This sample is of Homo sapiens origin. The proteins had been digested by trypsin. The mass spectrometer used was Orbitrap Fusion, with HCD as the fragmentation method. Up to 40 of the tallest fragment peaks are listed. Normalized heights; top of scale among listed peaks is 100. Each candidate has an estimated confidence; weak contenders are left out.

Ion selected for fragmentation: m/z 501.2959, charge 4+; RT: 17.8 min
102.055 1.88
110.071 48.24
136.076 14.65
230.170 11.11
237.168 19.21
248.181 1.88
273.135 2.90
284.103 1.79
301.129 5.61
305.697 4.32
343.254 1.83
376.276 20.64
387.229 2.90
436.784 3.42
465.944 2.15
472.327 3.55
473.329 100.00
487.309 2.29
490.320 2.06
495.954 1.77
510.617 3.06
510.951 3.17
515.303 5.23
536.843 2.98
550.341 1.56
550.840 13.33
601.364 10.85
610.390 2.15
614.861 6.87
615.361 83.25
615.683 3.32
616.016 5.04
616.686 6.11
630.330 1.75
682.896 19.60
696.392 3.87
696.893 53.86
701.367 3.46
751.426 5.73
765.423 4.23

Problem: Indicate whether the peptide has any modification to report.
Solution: Yes, the peptide carries a TMT 6/10/11-plex tag on the N-terminus, a TMT 6/10/11-plex tag on K4 and a TMT 6/10/11-plex tag on K11.

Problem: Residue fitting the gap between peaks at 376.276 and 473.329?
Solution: The spacing of 97.053 matches proline (P), whose residue mass is 97.053.

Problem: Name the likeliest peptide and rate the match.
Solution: (+229.16)-IGDK(+229.16)EVEYHPK(+229.16) - 99%

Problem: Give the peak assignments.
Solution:
m/z 102.055: Imm-E
m/z 110.071: Imm-H
m/z 136.076: Imm-Y
m/z 230.170: tag ion
m/z 237.168: y2(2+)
m/z 273.135: int(YH-CO)
m/z 301.129: int(YH)
m/z 305.697: y3(2+)
m/z 343.254: b1
m/z 376.276: y1
m/z 387.229: y4(2+)
m/z 436.784: b4(2+)
m/z 473.329: y2
m/z 487.309: a3
m/z 510.617: b9(3+)
m/z 510.951: b9(3+) M+1
m/z 515.303: b3
m/z 550.840: b6(2+)
m/z 610.390: y3
m/z 615.361: b7(2+)
m/z 696.893: b8(2+)
m/z 765.423: b9(2+)

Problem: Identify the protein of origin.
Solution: Dynein axonemal heavy chain 17 (DNAH17, Q9UFH2), residues 3514 to 3524.

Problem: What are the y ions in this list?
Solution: y1, y2, y3 and y4.